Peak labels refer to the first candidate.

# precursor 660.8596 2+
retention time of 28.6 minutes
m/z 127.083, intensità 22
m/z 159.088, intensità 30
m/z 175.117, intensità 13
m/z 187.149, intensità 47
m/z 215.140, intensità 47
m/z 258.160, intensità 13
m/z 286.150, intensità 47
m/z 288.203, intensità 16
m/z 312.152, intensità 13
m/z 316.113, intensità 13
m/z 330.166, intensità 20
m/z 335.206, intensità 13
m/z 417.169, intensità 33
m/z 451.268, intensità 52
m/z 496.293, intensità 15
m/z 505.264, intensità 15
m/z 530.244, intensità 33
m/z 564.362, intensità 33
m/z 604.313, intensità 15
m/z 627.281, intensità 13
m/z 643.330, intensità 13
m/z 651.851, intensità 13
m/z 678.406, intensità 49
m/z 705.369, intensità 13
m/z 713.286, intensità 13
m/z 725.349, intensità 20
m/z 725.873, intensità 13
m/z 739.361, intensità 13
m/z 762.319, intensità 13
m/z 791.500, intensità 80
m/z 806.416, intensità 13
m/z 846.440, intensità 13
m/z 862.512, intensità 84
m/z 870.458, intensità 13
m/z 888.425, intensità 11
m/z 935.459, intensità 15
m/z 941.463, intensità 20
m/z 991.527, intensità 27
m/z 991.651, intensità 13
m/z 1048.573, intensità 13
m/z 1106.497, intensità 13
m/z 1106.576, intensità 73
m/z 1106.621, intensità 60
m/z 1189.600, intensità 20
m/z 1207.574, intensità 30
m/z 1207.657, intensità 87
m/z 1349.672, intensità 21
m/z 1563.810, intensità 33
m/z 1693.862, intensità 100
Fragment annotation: 175.12 y1 +R, 288.20 y2 +I, 451.27 y3 +Y, 564.36 y4 +L, 678.41 y5 +N, 791.50 y6 +L, 862.51 y7 +A, 991.53 y8 +E, 496.29 y8(2+), 1106.58 y9 +D, 1207.66 y10 +T, 604.31 y10(2+), 215.14 b2 +IT, 330.17 b3 +D, 530.24 b5 +EA, 643.33 b6 +L, 870.46 b8 +NL, 1189.60 y10-H2O, 312.15 b3-H2O, 739.36 b7-H2O, 187.15 a2, 651.85 precursor-H2O(2+), 316.11 DEA internal
First choice: ITDEALNLYIR
P(correct): 99%
Chemical formula: C59H97N15O19 | Theoretical neutral mass: 1319.7085 Da | Share of listed intensity explained: 56% | Backbone bonds with an ion: 10 of 10 | Precursor neutral mass: 1319.705 Da | Order taken from the database: none

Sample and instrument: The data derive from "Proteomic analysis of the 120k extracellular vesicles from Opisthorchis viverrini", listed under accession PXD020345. Species: Opisthorchis viverrini. Conditions of this sample: material: 120k extracellular vesicles from adult worm excretory/secretory products; medium: RPMI 1640 with 1% glucose; extract: intravesicular cargo proteins (sonication release); fraction: gel slice 1. Peptides were produced with trypsin as the protease. The measurements were made on TripleTOF 6600.